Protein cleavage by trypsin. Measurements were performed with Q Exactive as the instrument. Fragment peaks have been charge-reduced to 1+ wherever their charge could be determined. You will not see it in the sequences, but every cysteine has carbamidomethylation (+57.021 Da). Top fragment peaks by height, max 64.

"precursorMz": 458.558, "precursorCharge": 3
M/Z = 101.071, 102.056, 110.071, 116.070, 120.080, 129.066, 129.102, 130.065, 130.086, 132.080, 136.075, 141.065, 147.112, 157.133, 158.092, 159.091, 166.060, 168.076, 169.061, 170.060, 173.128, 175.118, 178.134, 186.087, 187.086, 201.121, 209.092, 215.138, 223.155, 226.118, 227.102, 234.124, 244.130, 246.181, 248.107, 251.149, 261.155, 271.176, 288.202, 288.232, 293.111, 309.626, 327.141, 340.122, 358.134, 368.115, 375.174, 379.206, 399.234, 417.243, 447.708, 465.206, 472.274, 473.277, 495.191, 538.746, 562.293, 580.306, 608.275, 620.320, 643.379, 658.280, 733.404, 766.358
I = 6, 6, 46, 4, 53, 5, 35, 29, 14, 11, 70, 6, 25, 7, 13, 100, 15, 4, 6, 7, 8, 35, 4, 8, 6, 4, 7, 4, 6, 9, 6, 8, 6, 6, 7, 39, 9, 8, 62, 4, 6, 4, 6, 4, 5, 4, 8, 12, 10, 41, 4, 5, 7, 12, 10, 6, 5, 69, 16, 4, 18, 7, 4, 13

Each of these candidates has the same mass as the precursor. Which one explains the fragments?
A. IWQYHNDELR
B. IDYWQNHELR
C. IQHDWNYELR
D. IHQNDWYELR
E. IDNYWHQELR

Option D: IHQNDWYELR.

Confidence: very high
Fragment annotation: 175.118 -> y1 +R | 288.202 -> y2 +L | 417.243 -> y3 +E | 580.306 -> y4 +Y | 375.174 -> y8 3+ | 251.149 -> b2 +IH | 379.206 -> b3 +Q | 608.275 -> b5 +ND | 158.092 -> y1-NH3 | 271.176 -> y2-NH3 | 399.234 -> y3-H2O | 562.293 -> y4-H2O | 223.155 -> a2 | 293.111 -> YE internal | 358.134 -> QND internal | 495.191 -> HQND internal | 101.071 -> immonium Q | 102.056 -> immonium E | 110.071 -> immonium H | 136.075 -> immonium Y | 159.091 -> immonium W